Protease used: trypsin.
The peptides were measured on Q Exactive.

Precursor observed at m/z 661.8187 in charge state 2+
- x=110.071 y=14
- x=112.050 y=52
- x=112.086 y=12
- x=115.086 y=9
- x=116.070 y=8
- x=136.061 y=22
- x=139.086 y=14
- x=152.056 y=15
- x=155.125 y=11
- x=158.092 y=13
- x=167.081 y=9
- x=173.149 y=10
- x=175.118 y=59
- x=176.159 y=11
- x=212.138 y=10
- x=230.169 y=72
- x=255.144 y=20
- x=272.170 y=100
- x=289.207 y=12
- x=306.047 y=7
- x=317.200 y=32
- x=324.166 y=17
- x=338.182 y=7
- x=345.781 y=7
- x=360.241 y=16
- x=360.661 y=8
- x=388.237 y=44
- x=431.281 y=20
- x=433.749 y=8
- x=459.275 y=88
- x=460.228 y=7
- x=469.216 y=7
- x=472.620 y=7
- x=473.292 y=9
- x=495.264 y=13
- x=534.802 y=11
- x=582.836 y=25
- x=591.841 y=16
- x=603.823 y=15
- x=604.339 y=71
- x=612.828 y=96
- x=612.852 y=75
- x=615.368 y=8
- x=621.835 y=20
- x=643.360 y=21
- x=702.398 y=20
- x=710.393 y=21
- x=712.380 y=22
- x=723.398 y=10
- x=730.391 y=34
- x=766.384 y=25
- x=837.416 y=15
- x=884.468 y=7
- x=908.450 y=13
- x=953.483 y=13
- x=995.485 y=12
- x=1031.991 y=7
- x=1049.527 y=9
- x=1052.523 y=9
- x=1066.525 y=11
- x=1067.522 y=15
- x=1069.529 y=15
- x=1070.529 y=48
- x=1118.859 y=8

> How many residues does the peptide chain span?
The peptide is 11 residues long.

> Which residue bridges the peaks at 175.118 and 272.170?
Observed 97.052, residue mass 97.053, matched to proline (P).

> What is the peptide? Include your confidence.
[+229.1629]-SAAPSSPGS[+79.9663]PR (prob. 99%)

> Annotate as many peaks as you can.
112.09 (immonium R-NH3) | 158.09 (y1-NH3) | 175.12 (y1) | 230.17 (cleaved tag) | 255.14 (y2-NH3) | 272.17 (y2) | 289.21 (a1) | 317.20 (b1) | 360.24 (a2) | 388.24 (b2) | 431.28 (a3) | 459.28 (b3) | 495.26 (y5-H3PO4) | 612.83 (precursor-H3PO4²⁺) | 615.37 (a5) | 643.36 (b5) | 702.40 (a6) | 712.38 (b6-H2O) | 730.39 (b6) | 766.38 (y8-H3PO4) | 837.42 (y9-H3PO4) | 884.47 (b8) | 908.45 (y10-H3PO4) | 953.48 (b9-H3PO4)

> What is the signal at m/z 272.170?
m/z 272.170 is y2: the last 2 residues (PR), charge 1+.